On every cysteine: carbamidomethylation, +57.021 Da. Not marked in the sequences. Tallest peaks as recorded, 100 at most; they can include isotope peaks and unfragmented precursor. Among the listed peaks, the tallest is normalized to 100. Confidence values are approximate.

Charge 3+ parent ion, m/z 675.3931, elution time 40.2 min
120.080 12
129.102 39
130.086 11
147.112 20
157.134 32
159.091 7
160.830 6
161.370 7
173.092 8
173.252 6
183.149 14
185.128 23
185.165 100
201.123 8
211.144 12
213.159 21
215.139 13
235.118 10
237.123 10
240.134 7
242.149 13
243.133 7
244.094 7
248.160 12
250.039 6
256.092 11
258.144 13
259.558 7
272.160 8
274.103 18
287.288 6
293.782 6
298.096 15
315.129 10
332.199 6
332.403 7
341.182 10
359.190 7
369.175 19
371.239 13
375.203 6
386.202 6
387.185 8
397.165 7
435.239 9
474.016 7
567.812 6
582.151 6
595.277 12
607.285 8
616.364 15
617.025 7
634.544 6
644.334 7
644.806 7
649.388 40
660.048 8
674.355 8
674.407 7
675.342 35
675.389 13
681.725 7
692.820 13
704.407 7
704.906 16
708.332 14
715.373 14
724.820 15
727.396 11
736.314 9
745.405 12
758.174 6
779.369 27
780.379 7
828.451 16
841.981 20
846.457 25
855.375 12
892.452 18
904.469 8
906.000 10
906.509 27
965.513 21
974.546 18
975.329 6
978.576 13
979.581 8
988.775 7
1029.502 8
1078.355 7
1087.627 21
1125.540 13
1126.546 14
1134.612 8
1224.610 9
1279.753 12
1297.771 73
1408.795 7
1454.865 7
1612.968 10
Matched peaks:
* 147.112 = y(1)
* 248.160 = y(2)
* 616.364 = y(6)
* 745.405 = y(7)
* 846.457 = y(8)
* 974.546 = y(9)
* 1087.627 = y(10)
* 1297.771 = y(12)
* 649.388 = y(12)++
* 841.981 = y(16)++
* 906.509 = y(17)++
* 213.159 = b(2)
* 727.396 = b(7)
* 1279.753 = b(12)
* 1408.795 = b(13)
* 704.906 = b(13)++
* 129.102 = y(1)-H2O
* 130.086 = y(1)-NH3
* 828.451 = y(8)-H2O
* 704.407 = y(13)-H2O++
* 185.165 = a(2)
* 675.389 = prec+++
* 240.134 = int(GSL-H2O)
* 256.092 = int(EGS-H2O)
* 258.144 = int(GSL)
* 274.103 = int(EGS)
* 341.182 = int(KTE-H2O)
* 359.190 = int(KTE)
* 386.202 = int(GSLQ)
* 387.185 = int(IEGS)
ID: VIEGSLQPIIKTEGPTLTK
Probability correct: 0.99
Next best: -
PTMs: none | Error: +0.5 ppm | Explained intensity: 46% | Cleavages seen: 10 of 18 | Residues the ladder does not order: V1-I2, G4-Q7, P8-I9, G14-L17
Another precursor seems to contribute: LAENFCVCHLATGDM[+15.9949]LR (3+), giving b(2) 185.128, y(3) 435.239, y(5) 607.285, y(6) 708.332, y(7) 779.369, y(8) 892.452

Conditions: The sample derives from Homo sapiens. Enzymatic digestion was performed using trypsin. Fragmentation was carried out by HCD.